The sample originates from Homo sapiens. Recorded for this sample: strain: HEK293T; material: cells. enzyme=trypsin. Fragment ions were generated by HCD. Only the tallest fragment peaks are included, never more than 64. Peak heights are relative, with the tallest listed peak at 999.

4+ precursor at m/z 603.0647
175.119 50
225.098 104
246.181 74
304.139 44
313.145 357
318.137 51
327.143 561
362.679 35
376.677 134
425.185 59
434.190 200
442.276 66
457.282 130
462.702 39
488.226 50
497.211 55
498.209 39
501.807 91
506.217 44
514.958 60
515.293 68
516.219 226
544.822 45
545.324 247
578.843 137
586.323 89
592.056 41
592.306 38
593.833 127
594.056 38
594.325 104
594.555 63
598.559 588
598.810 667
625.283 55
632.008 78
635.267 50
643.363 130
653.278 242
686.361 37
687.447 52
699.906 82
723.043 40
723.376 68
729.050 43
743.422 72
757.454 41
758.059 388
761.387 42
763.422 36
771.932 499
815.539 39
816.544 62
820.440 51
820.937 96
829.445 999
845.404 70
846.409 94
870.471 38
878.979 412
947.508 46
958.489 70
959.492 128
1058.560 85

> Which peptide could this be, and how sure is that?
HSQYHVDGSLEKDRTLTPLGR
ID confidence: 99%
Other possibilities: none close

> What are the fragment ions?
y15++ 829.445, prec-NH3++++ 598.810, prec-H2O++++ 598.559, b5++ 327.143, y14++ 771.932, y16++ 878.979, y20+++ 758.059, b5 653.278, b4 516.219, b7++ 434.190, y10++ 578.843, b6++ 376.677, y11++ 643.363, y8++ 457.282, b2 225.098, y15-NH3++ 820.937, y16+++ 586.323, y12++ 699.906, y17+++ 632.008, y13++ 743.422, y14+++ 13C 515.293, y4 442.276, y14+++ 514.958, b7-H2O++ 425.185, a5 625.283, b9-H2O++ 497.211, y15-H2O++ 820.440, b5-H2O++ 318.137, a4 488.226, y1 175.119, b5-H2O 635.267, y17++ 947.508, b9++ 506.217, y19+++ 729.050, y7 757.454, b4-H2O 498.209, b8++ 462.702, y16-NH3++ 870.471, y18+++ 686.361, y14-NH3++ 763.422

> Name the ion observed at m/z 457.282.
Identity of m/z 457.282: y8++ - the last 8 residues (RTLTPLGR), charge 2+.